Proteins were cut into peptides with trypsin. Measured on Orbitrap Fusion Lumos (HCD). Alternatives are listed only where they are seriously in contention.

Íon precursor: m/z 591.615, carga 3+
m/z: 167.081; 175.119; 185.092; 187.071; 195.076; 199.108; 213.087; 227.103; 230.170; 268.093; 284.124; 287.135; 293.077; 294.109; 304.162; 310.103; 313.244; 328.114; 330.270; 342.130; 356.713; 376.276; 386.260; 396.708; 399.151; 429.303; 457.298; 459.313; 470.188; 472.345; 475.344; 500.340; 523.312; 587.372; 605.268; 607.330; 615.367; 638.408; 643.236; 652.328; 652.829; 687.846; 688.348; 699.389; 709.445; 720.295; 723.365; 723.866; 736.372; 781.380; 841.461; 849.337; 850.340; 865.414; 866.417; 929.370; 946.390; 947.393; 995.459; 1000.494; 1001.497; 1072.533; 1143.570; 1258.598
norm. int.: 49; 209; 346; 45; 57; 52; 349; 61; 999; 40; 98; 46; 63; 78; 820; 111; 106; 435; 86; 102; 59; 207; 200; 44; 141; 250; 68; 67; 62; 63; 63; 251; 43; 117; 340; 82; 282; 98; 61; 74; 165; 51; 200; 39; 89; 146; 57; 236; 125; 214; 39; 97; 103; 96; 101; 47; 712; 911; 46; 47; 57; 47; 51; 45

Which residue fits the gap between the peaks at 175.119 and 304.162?
The difference is 129.043, which corresponds to glutamate (E), residue mass 129.043.

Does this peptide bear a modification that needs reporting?
Yes, the peptide carries a TMT 6/10/11-plex tag on K6.

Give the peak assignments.
y1: 175.119
y2: 304.162
y4: 605.268
y5: 720.295
y6: 849.337
y7: 946.390
y8(2+): 652.328
y9(2+): 687.846
y10(2+): 723.365
b2: 213.087
b3: 328.114
b4: 399.151
b5: 470.188
y2-NH3: 287.135
y7-NH3: 929.370
b2-H2O: 195.076
b3-H2O: 310.103
a2: 185.092
int(PDA): 284.124
int(PED): 342.130
int(AAK[TMT6plex]): 500.340
int(DAAK[TMT6plex]): 615.367
int(PEDWD): 643.236
int(K[TMT6plex]PED): 699.389
whole tag: 230.170
y6 M+1: 850.340

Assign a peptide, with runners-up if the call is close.
  DPDAAK[TMT6plex]PEDWDER	99%